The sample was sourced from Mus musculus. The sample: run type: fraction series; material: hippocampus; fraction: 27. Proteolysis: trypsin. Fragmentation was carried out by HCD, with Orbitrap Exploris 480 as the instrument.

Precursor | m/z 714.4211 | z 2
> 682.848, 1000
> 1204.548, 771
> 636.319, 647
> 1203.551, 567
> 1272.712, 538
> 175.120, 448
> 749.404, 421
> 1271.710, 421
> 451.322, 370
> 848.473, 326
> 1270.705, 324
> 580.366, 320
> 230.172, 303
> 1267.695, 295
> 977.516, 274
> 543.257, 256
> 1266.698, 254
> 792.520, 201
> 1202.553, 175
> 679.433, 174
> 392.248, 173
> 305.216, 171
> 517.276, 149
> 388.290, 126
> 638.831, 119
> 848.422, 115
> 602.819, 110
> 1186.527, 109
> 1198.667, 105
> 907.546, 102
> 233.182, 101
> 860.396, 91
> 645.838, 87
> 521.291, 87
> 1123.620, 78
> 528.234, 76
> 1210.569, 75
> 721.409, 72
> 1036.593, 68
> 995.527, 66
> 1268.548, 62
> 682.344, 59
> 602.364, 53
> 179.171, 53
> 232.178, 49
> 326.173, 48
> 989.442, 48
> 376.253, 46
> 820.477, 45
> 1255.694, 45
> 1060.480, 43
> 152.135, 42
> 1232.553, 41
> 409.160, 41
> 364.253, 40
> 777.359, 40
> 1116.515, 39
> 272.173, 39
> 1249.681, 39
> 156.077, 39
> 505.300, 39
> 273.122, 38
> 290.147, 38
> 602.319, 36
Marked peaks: 451.322 -> y1 | 580.366 -> y2 | 679.433 -> y3 | 792.520 -> y4 | 907.546 -> y5 | 1036.593 -> y6 | 392.248 -> b1 | 521.291 -> b2 | 636.319 -> b3 | 749.404 -> b4 | 848.473 -> b5 | 977.516 -> b6 | 364.253 -> a1 | 721.409 -> a4 | 820.477 -> a5 | 305.216 -> intact tag
Call: [TMTpro]-SEDLVEK[TMTpro]
How sure: 0.75
Other possibilities: [TMTpro]-SEDIVEK[TMTpro] (0.20)
I/L variants: identical fragment masses.